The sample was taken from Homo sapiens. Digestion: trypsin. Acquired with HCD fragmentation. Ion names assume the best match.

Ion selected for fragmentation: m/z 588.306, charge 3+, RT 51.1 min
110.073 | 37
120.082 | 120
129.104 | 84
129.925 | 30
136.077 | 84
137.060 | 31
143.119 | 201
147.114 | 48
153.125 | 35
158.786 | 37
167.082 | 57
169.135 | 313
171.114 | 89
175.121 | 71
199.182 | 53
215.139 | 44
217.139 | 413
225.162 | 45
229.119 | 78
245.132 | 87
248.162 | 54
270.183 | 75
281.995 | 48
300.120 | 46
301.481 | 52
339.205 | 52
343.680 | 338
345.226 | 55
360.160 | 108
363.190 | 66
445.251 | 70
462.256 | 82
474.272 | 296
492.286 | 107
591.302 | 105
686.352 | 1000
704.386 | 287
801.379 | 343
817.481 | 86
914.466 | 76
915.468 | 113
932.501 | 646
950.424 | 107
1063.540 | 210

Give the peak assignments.
147.11 (y1), 248.16 (y2), 363.19 (y3), 462.26 (y4), 591.30 (y5), 704.39 (y6), 817.48 (y7), 932.50 (y8), 1063.54 (y9), 229.12 (b2), 360.16 (b3), 129.10 (y1-H2O), 915.47 (y8-NH3)

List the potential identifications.
1) N(+0.98)IMINLMDILEVDTK 90%

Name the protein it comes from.
Delta(24)-sterol reductase (DHCR24, Q15392), residues 113 to 127.

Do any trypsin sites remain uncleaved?
None.

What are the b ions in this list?
b2 and b3.

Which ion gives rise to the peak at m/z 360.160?
For m/z 360.160, the assignment is b3: the first 3 residues (NIM), charge 1+.